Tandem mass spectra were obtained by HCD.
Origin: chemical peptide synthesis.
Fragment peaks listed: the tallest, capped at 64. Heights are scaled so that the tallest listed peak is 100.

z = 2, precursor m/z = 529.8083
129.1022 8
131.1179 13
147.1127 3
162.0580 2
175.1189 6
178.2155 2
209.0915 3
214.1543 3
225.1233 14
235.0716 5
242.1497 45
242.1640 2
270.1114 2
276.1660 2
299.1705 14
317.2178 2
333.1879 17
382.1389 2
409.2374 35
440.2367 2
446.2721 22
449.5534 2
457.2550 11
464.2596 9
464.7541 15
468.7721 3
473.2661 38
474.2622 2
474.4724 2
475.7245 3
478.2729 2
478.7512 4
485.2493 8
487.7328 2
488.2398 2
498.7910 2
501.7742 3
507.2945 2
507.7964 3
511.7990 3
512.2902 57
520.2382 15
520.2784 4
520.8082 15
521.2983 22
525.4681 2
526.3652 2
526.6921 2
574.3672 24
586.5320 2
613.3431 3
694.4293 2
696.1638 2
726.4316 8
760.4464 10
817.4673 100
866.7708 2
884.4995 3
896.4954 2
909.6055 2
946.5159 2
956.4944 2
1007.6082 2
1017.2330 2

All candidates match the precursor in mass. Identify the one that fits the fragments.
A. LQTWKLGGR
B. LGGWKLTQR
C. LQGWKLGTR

LQGWKLGTR, labeled C.

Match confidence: 0.99
Identified fragments: 175.1189 -> y1, 214.1543 -> a2, 225.1233 -> b2-NH3, 242.1497 -> b2, 276.1660 -> y2, 299.1705 -> b3, 333.1879 -> y3, 409.2374 -> y7 2+, 446.2721 -> y4, 457.2550 -> a4, 464.2596 -> y8-H2O 2+, 464.7541 -> y8-NH3 2+, 473.2661 -> y8 2+, 485.2493 -> b4, 520.8082 -> prec-H2O 2+, 521.2983 -> prec-NH3 2+, 574.3672 -> y5, 613.3431 -> b5, 726.4316 -> b6, 760.4464 -> y6, 817.4673 -> y7, 884.4995 -> b8